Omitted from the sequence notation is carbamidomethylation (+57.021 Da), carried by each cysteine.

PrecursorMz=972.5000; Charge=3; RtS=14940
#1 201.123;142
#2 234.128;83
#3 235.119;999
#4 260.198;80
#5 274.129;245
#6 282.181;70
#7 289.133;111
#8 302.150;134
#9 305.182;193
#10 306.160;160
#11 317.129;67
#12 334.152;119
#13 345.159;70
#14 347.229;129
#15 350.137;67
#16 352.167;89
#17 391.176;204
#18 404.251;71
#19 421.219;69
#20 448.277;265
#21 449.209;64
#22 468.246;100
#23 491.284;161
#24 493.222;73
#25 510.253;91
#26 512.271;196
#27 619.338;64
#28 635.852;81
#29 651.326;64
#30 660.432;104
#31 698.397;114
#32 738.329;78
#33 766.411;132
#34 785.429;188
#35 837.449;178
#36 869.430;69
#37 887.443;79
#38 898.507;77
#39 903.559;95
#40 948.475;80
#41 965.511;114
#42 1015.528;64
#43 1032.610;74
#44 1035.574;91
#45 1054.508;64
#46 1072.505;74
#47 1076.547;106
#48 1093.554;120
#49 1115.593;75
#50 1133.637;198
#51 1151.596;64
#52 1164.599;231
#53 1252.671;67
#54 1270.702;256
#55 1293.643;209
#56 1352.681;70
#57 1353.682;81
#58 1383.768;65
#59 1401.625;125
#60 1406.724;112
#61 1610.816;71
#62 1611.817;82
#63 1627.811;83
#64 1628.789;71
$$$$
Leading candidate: HPGFFTSIGQMTDLIHTEKDLVTSLK (90%)
Modified residues: none; Calculated monoisotopic mass: 2914.4899 Da; Mass error: -4.0 ppm; Intensity explained: 45%; Source protein: Prolyl 4-hydroxylase subunit alpha-1 (P4HA1, P13674); Residues: 18-43; Organism: Homo sapiens
Annotated peaks: 201.123 (internal SI), 235.119 (b2), 260.198 (y2), 274.129 (b3-H2O), 302.150 (internal PGF), 317.129 (internal GQM), 347.229 (y3), 352.167 (internal GFF), 448.277 (y4), 635.852 (y11++), 660.432 (y6), 869.430 (b8-H2O), 887.443 (b8), 903.559 (y8), 1032.610 (y9), 1054.508 (b10-H2O), 1072.505 (b10), 1133.637 (y10), 1270.702 (y11), 1383.768 (y12), 1401.625 (b13-H2O), 1627.811 (b15-H2O), 1628.789 (b15-NH3)

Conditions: Biological source: Homo sapiens. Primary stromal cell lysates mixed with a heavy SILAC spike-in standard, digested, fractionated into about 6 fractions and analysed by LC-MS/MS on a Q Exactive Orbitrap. Fragmentation method: HCD.